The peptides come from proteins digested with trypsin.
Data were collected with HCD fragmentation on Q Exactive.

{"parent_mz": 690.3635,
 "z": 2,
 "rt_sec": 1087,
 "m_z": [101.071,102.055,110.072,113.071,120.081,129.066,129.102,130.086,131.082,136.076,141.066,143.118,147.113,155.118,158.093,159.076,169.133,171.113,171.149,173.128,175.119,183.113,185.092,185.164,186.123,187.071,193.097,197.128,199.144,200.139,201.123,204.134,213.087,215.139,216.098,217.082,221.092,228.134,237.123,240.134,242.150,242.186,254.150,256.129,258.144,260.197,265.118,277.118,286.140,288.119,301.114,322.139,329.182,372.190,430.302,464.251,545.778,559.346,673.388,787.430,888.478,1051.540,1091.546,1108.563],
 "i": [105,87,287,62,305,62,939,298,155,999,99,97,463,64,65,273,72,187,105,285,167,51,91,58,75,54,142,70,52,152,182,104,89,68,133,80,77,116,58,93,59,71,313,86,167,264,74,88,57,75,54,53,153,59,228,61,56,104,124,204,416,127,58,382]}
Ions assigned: 102.055 -> imm E, 129.102 -> y1-18, 130.086 -> y1-17, 131.082 -> a2, 136.076 -> imm Y, 141.066 -> b2-18, 143.118 -> internal-LG-28, 147.113 -> y1, 159.076 -> b2, 171.113 -> internal-LG, 173.128 -> internal-SL-28, 183.113 -> internal-SL-18, 187.071 -> internal-EG, 193.097 -> internal-GY-28, 201.123 -> internal-SL, 216.098 -> internal-TN, 221.092 -> internal-GY, 237.123 -> internal-YT-28, 240.134 -> internal-SLG-18, 242.186 -> y2-18, 254.150 -> b3-18, 258.144 -> internal-SLG, 260.197 -> y2, 265.118 -> internal-YT, 301.114 -> internal-NEG, 322.139 -> internal-GYT, 329.182 -> b4, 430.302 -> y4, 545.778 -> y10-18(2+), 559.346 -> y5, 673.388 -> y6, 787.430 -> y7, 888.478 -> y8, 1051.540 -> y9, 1091.546 -> y10-17, 1108.563 -> y10
Best hit: ASLGYTNNEGIIK - 0.99
Molecular formula: C60H98N16O21; Precursor error: +2.3 ppm; Explained intensity: 73%; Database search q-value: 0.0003; Neutral mass: 1378.712 Da